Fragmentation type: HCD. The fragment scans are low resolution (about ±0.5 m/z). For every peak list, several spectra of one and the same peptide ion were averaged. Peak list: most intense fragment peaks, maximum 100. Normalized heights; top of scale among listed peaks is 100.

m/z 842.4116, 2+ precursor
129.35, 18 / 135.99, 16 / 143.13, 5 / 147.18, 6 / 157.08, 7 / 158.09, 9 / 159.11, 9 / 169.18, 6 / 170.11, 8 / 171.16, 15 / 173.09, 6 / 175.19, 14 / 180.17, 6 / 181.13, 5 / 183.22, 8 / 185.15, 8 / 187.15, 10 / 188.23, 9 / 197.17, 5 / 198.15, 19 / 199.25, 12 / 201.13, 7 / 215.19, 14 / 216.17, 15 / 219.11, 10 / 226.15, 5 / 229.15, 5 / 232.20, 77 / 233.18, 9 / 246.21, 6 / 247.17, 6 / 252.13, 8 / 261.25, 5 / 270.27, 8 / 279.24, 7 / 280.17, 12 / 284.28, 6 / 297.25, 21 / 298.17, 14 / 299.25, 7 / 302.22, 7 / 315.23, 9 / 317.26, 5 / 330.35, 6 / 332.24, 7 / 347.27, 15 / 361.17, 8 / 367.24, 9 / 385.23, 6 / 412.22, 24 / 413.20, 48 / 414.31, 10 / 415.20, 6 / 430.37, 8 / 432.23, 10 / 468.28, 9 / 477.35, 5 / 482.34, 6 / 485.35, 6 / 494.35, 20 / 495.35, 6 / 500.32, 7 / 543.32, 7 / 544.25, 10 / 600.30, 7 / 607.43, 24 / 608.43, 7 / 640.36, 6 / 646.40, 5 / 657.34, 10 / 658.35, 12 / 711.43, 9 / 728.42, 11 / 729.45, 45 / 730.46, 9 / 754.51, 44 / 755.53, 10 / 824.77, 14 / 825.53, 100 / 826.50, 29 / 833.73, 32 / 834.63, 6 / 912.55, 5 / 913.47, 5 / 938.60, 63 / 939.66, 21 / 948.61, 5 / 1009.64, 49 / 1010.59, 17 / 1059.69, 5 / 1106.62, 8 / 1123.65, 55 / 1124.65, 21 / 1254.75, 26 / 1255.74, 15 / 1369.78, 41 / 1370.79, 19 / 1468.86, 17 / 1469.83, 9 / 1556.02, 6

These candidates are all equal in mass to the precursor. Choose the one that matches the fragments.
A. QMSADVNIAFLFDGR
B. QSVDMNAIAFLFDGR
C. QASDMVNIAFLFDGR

QSVDMNAIAFLFDGR, option B. b and y ions with a match: 10 for A, 18 for B and 10 for C.

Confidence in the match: confident
Interpreted peaks: y1+ at 175.19; y2+ at 232.20; y3+ at 347.27; y4+ at 494.35; y5+ at 607.43; y6+ at 754.51; y7+ at 825.53; y8+ at 938.60; y9+ at 1009.64; y10+ at 1123.65; y11+ at 1254.75; y12+ at 1369.78; y13+ at 1468.86; b2+ at 216.17; b3+ at 315.23; b4+ at 430.37; y1-NH3+ at 158.09; y2-NH3+ at 215.19; y4-NH3+ at 477.35; y10-NH3+ at 1106.62; b2-H2O+ at 198.15; b3-H2O+ at 297.25; b4-H2O+ at 412.22; b5-H2O+ at 543.32; b5-NH3+ at 544.25; b6-H2O+ at 657.34; b6-NH3+ at 658.35; b7-H2O+ at 728.42; b7-NH3+ at 729.45; b9-H2O+ at 912.55; b10-H2O+ at 1059.69; b4-NH3+ or y7++ at 413.20; p-H2O++ at 833.73; y4+ 13C at 495.35; y5+ 13C at 608.43; b7-NH3+ 13C at 730.46; y6+ 13C at 755.53; y7+ 13C at 826.50; y8+ 13C at 939.66; y9+ 13C at 1010.59; y10+ 13C at 1124.65; y11+ 13C at 1255.74; y12+ 13C at 1370.79; y13+ 13C at 1469.83